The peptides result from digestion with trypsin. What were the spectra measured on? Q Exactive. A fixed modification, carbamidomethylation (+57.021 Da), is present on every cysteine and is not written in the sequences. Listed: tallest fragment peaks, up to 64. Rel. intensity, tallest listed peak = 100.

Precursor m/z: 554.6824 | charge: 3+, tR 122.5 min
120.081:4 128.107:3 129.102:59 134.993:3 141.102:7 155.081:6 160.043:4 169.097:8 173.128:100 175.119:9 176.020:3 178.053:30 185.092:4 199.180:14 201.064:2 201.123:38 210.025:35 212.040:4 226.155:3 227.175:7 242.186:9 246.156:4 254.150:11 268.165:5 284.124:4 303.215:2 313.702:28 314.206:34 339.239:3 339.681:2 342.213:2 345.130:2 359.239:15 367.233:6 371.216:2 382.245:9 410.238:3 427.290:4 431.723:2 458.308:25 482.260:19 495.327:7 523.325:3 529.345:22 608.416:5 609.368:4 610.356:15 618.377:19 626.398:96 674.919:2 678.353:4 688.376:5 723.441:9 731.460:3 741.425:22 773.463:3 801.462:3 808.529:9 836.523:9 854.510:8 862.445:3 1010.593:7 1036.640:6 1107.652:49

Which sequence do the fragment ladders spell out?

The precursor is at m/z 554.6824, its charge is 3+, and its neutral mass is 1661.025 Da.

Starting from water plus a proton (19.018), the y series reads from the C-terminus:
y1 175.119: +156.101 = R
y2 246.156: +71.037 = A
y3 359.239: +113.083 = L/I
y4 458.308: +99.069 = V
y5 529.345: +71.037 = A
y6 626.398: +97.053 = P
y7 741.425: +115.027 = D
y8 854.510: +113.085 = L/I
y(n) 1010.593: +156.083 = a mass that would fit R, or G + V
y(n) 1107.652: +97.059 = P
From the final y ion to the full peptide (MH+): 554.38 = unidentified residues

The b-ion series, read from the N-terminus, with a start of 1.007 (one proton):
b2 201.123: +200.116 = a mass that would fit L/I + S, or T + V
b3 314.206: +113.083 = L/I
b4 427.290: +113.084 = L/I
b(n) 808.529: +381.239 = unidentified residues
b(n) 1036.640: +228.111 = a mass that would fit D + L/I, or E + V, or M + P

Joining the ladders at b 427.290 and y 1107.652: 128.10 = K

These steps get as far as [gap 200.116]LLKP[gap 156.083]LDPAVLAR, leaving the gaps open. L = Leu or Ile.

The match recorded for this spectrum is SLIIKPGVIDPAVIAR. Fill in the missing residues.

The gap of 200.116 is SL, calculated 200.116.
The gap of 156.083 is GV, calculated 156.090.
Whole peptide: calculated 1661.024 Da, measured 1661.025.

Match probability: 0.99
Labelled peaks: 173.128 = a2; 626.398 = y6; 1107.652 = y11; 201.123 = b2; 314.206 = b3; 313.702 = y6(2+); 458.308 = y4; 741.425 = y7; 529.345 = y5; 482.260 = internal PGVID; 618.377 = y12(2+); 359.239 = y3; 199.180 = internal LI-28; 254.150 = internal PGV; 382.245 = internal KPGV; 175.119 = y1; 242.186 = internal IK; 808.529 = b8; 169.097 = internal PA; 854.510 = y8; 1010.593 = y10; 227.175 = internal LI; 141.102 = internal PA-28; 367.233 = internal PGVI; 1036.640 = b10; 155.081 = internal PG; 268.165 = internal PAV; 609.368 = y6-17; 427.290 = b4; 246.156 = y2; 284.124 = internal DPA; 731.460 = y14(2+); 226.155 = internal KP; 339.239 = internal IKP; 674.919 = y13(2+); 371.216 = y7(2+); 342.213 = y3-17